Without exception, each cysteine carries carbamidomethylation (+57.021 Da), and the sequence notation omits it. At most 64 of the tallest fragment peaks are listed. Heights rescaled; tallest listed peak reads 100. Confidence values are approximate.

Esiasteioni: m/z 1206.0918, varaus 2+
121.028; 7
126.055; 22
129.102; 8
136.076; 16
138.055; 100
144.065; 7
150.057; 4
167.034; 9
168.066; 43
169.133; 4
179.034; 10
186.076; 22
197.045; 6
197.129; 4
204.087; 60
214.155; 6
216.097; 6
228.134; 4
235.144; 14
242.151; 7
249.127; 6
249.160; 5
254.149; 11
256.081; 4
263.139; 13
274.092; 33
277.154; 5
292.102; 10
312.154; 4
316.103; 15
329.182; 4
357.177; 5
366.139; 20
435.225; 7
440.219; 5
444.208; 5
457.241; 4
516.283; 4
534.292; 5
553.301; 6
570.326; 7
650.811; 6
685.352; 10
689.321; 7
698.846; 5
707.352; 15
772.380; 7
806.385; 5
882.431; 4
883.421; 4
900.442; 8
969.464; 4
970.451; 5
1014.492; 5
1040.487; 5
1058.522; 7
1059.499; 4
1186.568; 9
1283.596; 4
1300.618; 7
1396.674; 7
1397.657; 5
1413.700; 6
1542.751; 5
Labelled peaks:
* 150.06 = y_1 +M
* 249.13 = y_2 +V
* 242.15 = b_2 +QI
* 329.18 = b_3 +S
* 457.24 = b_4 +Q
* 570.33 = b_5 +L
* 685.35 = b_6 +D
* 772.38 = b_7 +S
* 900.44 = b_8 +Q
* 1058.52 = b_10 +SA
* 1186.57 = b_11 +Q
* 1300.62 = b_12 +N
* 1413.70 = b_13 +I
* 1542.75 = b_14 +E
* 312.15 = b_3-NH3
* 440.22 = b_4-NH3
* 553.30 = b_5-NH3
* 882.43 = b_8-H2O
* 883.42 = b_8-NH3
* 969.46 = b_9-H2O
* 970.45 = b_9-NH3
* 1283.60 = b_12-NH3
* 1396.67 = b_13-NH3
* 214.16 = a_2
* 357.18 = int. QLD
* 435.23 = int. GTLY
* 444.21 = int. SQLD
* 136.08 = imm Y
Peptide candidates:
1. QISQLDSQSAQNIESVGTLYVM, probability 0.99
Mods: none
Formula: C102H167N27O38S
Precursor mass error: +0.2 ppm
Protein match: Fibrinogen C-terminal domain-containing protein (fga, A0A8C4DM08)
Position in protein: 197-218
Protein's organism: Dicentrarchus labrax
Measured neutral mass: 2410.169 Da

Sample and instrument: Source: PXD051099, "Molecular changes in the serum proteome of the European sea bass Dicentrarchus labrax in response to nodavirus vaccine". Source species: Dicentrarchus labrax. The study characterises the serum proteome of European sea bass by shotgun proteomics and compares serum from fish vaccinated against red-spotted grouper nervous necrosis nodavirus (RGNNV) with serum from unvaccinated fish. Digested with trypsin. Mass spectrometer used: Orbitrap Exploris 480.